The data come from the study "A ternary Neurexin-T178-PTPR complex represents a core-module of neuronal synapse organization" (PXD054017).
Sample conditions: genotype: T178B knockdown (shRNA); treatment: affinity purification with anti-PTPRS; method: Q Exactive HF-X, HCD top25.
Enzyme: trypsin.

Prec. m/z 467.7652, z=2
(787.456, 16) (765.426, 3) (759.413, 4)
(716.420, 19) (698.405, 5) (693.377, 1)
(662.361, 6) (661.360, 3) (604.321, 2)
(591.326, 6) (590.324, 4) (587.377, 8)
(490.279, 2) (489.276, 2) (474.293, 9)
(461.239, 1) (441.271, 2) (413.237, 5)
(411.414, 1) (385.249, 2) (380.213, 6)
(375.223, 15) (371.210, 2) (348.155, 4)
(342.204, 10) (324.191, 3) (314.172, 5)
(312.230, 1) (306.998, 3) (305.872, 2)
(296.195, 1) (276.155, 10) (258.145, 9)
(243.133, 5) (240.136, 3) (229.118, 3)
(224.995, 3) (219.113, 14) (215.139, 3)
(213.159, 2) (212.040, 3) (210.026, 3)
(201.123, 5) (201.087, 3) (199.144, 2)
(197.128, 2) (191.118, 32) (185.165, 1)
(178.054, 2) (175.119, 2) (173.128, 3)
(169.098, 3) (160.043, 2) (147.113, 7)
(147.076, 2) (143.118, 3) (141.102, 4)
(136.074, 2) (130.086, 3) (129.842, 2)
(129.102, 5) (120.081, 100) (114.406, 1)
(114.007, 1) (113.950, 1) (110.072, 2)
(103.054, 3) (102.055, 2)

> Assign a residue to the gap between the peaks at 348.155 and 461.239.
That is a gap of 113.084, so it matches leucine or isoleucine (L/I) (residue mass 113.084).

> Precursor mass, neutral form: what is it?
M = (m/z − 1.00728) × 2 = 933.516 Da.

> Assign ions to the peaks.
147.113  y1+ +K
276.155  y2+ +E
375.223  y3+ +V
474.293  y4+ +V
587.377  y5+ +L
716.420  y6+ +E
787.456  y7+ +A
219.113  b2+ +FA
348.155  b3+ +E
461.239  b4+ +L
129.102  y1-H2O+
130.086  y1-NH3+
258.145  y2-H2O+
698.405  y6-H2O+
191.118  a2+
185.165  int LV-CO
199.144  int VV
201.087  int AE
201.123  int VE-CO
213.159  int LV
215.139  int EL-CO
229.118  int VE
243.133  int EL
312.230  int LVV
314.172  int AEL
324.191  int ELV-H2O
342.204  int ELV
413.237  int AELV
441.271  int ELVV
102.055  E immonium
120.081  F immonium

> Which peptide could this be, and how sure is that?
#1 FAELVVEK (99%)

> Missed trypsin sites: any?
It has none.

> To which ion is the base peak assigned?
Ion: F immonium. m/z: 120.081. Corresponds to the immonium ion of phenylalanine.